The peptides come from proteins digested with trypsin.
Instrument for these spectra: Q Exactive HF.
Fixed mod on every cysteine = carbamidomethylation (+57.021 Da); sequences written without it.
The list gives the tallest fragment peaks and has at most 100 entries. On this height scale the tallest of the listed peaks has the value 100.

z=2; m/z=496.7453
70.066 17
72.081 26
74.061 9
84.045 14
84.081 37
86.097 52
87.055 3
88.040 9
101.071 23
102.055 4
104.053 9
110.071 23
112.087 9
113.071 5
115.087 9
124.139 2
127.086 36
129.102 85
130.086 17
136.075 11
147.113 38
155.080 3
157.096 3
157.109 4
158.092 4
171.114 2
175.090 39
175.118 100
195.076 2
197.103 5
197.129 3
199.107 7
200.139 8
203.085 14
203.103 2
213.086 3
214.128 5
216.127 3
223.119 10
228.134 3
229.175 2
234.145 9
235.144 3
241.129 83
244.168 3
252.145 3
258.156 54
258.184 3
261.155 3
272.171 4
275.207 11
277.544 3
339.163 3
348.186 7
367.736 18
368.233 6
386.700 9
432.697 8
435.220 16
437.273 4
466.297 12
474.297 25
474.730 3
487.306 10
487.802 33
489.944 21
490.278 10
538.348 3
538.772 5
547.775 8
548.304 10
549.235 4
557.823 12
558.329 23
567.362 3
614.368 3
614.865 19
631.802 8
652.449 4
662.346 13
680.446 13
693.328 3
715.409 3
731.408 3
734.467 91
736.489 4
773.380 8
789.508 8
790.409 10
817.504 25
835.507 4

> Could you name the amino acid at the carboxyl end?
Lysine, symbol K.

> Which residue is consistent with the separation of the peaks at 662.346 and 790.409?
The observed gap, 128.063, agrees with the residue mass of glutamine (Q), 128.059.

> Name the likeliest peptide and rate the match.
{"AMQNLSSNK": "very high, 99%"}

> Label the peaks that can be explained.
ion	m/z
y1-H2O	129.10
L/I immonium	86.10
a2	175.09
y1	147.11
K-NH3 immonium	84.08
Q immonium	101.07
y1-NH3	130.09
y4	435.22
b2	203.09
Q-NH3 immonium	84.05
y6	662.35
y5	548.30
y7	790.41
M immonium	104.05
y7-H2O^2+	386.70
y7-NH3	773.38
y3	348.19
N immonium	87.06
y2	261.16